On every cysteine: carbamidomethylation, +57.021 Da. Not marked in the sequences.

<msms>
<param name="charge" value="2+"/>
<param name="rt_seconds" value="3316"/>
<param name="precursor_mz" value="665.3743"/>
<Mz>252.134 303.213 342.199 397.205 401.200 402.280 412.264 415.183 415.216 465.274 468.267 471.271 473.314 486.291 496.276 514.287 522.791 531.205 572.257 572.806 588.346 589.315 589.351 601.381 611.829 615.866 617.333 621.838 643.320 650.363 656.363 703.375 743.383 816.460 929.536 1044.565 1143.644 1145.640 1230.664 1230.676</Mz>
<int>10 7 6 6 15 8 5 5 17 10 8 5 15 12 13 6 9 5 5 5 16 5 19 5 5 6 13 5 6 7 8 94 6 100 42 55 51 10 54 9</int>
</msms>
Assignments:
- 303.213: y2 +KR
- 402.280: y3 +V
- 473.314: y4 +A
- 588.346: y5 +D
- 703.375: y6 +D
- 816.460: y7 +I
- 929.536: y8 +L
- 465.274: y8^2
- 1044.565: y9 +D
- 522.791: y9^2
- 1143.644: y10 +V
- 1230.664: y11 +S
- 401.200: b4
- 514.287: b5 +L
- 496.276: b5-18
- 486.291: a5
- 656.363: parent-18^2
- 342.199: int. DLI
- 415.183: int. IDDA
- 415.216: int. SVDL
Ranked matches:
1. VSVDLIDDAVKR: 99%
Calculated monoisotopic mass: 1328.7300 Da | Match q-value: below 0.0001 | Measured neutral mass: 1328.734 Da | Order not fixed by the main ion series: K11-R12

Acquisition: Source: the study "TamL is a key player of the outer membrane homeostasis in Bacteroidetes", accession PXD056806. This one is from Flavobacterium johnsoniae. Experimental condition: medium: CYE medium. The enzyme used for digestion was trypsin. The mass spectrometer was timsTOF Pro.